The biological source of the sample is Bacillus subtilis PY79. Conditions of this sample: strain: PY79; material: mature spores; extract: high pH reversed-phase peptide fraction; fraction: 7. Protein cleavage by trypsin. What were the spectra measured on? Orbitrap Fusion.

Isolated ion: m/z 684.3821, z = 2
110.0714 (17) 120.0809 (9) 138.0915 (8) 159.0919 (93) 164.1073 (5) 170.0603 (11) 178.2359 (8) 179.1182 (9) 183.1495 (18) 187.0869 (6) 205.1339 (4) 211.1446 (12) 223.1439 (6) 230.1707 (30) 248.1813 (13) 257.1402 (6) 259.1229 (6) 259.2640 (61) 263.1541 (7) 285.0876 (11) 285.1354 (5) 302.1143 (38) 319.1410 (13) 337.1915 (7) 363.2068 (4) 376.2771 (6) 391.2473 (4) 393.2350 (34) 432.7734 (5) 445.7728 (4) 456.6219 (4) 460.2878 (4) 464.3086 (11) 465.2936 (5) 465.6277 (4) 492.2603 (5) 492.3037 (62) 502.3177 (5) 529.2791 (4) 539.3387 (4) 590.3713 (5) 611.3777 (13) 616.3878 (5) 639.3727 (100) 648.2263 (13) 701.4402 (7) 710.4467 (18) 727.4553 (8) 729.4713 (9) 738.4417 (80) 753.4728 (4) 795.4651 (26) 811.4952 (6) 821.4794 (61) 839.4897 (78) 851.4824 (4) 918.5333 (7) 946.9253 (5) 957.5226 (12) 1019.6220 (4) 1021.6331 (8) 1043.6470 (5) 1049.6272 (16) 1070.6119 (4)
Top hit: [+229.1629]-YVFVTPLWN
Match probability: 0.98
Chemical formula: C66[13C]4H99N12[15N]O15
Precursor mass error: +0.6 ppm
Bonds covered: 6 of 8
Taxon: Bacillus subtilis
Neutral mass: 1366.750 Da
Termini: one end was not made by the enzyme
Residues the ladder does not order: P6-L7, W8-N9
Peaks accounted for:
- 120.0809: imm F
- 159.0919: imm W
- 183.1495: internal PL-28
- 211.1446: internal PL
- 230.1707: intact tag
- 302.1143: y2-17
- 319.1410: y2
- 393.2350: b1
- 464.3086: a2
- 492.3037: b2
- 529.2791: y4
- 611.3777: a3
- 639.3727: b3
- 710.4467: a4
- 738.4417: b4
- 811.4952: a5
- 821.4794: b5-18
- 839.4897: b5
- 918.5333: b6-18
- 957.5226: y8-18
- 1021.6331: a7
- 1049.6272: b7